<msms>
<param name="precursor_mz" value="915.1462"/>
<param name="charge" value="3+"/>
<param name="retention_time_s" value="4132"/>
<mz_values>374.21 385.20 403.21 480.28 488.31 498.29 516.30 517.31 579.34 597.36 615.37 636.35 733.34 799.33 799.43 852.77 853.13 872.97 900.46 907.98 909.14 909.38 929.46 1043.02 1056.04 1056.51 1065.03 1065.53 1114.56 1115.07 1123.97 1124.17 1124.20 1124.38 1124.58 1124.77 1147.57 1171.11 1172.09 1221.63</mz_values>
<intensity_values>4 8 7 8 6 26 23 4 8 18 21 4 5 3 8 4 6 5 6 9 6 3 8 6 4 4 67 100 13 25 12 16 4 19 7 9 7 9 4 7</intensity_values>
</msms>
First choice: STLTLVPLLGVHEVVFAPVTEEQAR plus a potassium ion in place of a proton (+37.956 Da), site not determined 0.40; else something unlisted 0.60
Peak labels:
y3 374.21
b4-H2O 385.20
b4 403.21
b5-H2O 498.29
b5 516.30
b6-H2O 597.36
b6 615.37
y6 733.34
b17++ 907.98
precursor-H2O+++ 909.14
y8 929.46
y19-H2O++ 1056.04
y19-NH3++ 1056.51
y19++ 1065.03
y19++ M+1 1065.53
y20++ 1114.56
y10 1147.57
y21++ 1171.11
y22++ 1221.63

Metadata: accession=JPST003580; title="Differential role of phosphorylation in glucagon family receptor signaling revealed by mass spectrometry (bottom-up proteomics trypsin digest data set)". The sample originates from Homo sapiens. Recorded for this sample: strain: FreeStyle 293-F; material: cells; treatment: GIP (1-42); dose: 1 µM; time: 10 min. Digestion was done with trypsin.